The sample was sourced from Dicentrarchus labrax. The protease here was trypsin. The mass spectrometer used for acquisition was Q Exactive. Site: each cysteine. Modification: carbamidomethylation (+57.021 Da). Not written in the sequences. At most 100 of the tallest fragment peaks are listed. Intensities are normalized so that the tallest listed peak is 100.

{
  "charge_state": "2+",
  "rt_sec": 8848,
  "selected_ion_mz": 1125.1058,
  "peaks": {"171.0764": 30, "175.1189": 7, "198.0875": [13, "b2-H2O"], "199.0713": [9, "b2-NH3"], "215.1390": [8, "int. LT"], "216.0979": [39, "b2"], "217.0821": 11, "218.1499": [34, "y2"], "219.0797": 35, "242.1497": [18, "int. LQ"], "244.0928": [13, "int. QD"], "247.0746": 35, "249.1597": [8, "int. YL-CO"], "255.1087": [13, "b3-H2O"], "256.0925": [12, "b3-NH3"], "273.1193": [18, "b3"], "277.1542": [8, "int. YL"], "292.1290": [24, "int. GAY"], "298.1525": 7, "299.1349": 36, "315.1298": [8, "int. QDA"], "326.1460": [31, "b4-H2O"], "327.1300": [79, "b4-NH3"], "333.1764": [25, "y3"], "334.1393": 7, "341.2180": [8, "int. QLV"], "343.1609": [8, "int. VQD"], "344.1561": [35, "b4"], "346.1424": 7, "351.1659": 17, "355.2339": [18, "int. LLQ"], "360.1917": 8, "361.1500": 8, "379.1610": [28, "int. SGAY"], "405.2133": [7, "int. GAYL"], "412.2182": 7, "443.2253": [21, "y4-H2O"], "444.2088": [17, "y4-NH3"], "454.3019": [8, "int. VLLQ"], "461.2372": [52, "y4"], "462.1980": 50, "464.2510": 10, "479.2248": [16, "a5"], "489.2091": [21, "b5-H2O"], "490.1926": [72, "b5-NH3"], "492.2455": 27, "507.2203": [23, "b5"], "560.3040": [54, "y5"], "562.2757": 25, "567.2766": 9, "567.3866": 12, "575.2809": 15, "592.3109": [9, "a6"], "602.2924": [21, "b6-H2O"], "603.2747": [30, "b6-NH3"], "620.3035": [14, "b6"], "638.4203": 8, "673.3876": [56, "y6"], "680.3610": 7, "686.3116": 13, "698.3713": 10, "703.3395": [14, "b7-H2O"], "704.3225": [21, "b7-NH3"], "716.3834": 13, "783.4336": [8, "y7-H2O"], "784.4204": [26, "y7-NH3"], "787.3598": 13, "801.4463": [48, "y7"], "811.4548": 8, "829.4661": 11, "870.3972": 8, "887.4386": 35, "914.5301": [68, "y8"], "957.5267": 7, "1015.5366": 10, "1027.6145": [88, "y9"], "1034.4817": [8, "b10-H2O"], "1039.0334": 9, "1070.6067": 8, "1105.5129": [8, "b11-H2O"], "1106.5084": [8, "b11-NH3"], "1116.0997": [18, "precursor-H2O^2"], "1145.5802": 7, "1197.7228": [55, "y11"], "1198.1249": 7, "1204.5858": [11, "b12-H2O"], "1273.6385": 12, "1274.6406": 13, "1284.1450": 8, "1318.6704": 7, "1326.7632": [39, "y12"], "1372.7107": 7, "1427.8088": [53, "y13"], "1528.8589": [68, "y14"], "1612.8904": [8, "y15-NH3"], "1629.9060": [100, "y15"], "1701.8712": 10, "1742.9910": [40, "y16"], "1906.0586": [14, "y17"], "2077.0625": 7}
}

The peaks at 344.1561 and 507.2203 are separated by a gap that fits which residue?
The two peaks differ by 163.0642; this matches tyrosine (Y), residue mass 163.0633.

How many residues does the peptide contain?
The peptide has 21 residues.

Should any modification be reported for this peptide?
The answer is no.

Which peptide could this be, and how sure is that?
1. QSGAYLTTTEAVLLQLVQDAK - secure, 99%

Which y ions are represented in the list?
y2, y3, y4, y5, y6, y7, y8, y9, y11, y12, y13, y14, y15, y16 and y17.